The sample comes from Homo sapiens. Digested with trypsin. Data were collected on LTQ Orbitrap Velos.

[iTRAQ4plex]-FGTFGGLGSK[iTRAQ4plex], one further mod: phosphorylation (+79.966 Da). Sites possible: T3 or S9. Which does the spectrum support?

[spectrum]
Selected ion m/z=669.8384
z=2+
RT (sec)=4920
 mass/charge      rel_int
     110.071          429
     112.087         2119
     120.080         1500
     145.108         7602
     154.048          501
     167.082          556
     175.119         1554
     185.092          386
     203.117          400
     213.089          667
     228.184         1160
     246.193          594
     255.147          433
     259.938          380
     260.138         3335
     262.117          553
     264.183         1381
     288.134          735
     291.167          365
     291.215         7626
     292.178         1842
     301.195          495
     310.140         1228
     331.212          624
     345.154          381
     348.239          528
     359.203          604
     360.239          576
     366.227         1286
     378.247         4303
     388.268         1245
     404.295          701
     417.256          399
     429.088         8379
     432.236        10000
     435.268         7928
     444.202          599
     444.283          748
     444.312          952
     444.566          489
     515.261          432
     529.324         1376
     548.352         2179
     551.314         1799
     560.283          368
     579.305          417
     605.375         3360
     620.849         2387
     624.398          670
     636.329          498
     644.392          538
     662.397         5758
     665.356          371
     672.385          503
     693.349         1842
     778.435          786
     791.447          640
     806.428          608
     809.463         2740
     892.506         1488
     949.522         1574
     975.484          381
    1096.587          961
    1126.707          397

y2 at 378.247, y3 at 435.268 and y6 at 662.397: consistent with T3, not with S9. It is on T3, making the peptide [iTRAQ4plex]-FGT[Phospho]FGGLGSK[iTRAQ4plex].

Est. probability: 99%
Labelled peaks:
mz,ion
120.08,Imm-F
145.11,tag ion
262.12,internal FGG
264.18,a1
291.22,y1
292.18,b1
360.24,y2-18
378.25,y2
417.26,y3-18
432.24,b3-98
435.27,y3
548.35,y4
579.31,b4-98
605.38,y5
620.85,prec-98(2+)
636.33,b5-98
644.39,y6-18
662.40,y6
693.35,b6-98
791.45,y7-18
806.43,b7-98
809.46,y7
892.51,y8-98
949.52,y9-98